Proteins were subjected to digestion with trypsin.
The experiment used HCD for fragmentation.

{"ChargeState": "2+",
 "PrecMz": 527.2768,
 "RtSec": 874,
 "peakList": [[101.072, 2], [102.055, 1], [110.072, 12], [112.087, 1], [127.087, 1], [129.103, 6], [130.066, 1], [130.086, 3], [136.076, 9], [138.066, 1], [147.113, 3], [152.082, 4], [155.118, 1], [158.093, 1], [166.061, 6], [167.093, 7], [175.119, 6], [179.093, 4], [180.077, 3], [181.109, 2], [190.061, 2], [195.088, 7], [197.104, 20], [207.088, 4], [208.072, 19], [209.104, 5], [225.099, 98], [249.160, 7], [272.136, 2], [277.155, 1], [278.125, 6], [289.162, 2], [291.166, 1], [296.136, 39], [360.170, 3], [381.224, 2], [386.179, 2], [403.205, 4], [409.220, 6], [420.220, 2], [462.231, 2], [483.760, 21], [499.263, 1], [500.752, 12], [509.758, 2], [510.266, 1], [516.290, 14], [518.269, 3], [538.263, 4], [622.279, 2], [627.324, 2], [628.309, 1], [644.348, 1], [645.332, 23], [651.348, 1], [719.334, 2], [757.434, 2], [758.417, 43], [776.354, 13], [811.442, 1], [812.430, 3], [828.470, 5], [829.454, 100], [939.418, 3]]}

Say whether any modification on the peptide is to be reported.
Yes. Reportable: deamidation on Q5.

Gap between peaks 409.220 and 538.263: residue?
With a residue mass of 129.043, glutamine (Q) with deamidation matches the gap of 129.043.

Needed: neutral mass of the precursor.
The expression (m/z − 1.00728) × 2 evaluates to 1052.539 Da.

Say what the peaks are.
m/z 175.119: y1 +R
m/z 289.162: y2 +N
m/z 403.205: y3 +N
m/z 516.290: y4 +L
m/z 645.332: y5 +Q[Deamidated]
m/z 758.417: y6 +L
m/z 829.454: y7 +A
m/z 483.760: y8++ +H
m/z 225.099: b2 +SH
m/z 296.136: b3 +A
m/z 409.220: b4 +L
m/z 538.263: b5 +Q[Deamidated]
m/z 651.348: b6 +L
m/z 158.093: y1-NH3
m/z 272.136: y2-NH3
m/z 386.179: y3-NH3
m/z 499.263: y4-NH3
m/z 628.309: y5-NH3
m/z 812.430: y7-NH3
m/z 207.088: b2-H2O
m/z 278.125: b3-H2O
m/z 197.104: a2
m/z 381.224: a4
m/z 510.266: a5
m/z 518.269: precursor-H2O++
m/z 181.109: int. HA-CO
m/z 209.104: int. HA
m/z 110.072: imm(H)
m/z 112.087: imm(R-NH3)

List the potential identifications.
SHALQ[Deamidated]LNNR (confidence 99%)

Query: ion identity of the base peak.
The peak at m/z 829.454 is y7: the last 7 residues (ALQLNNR), charge 1+.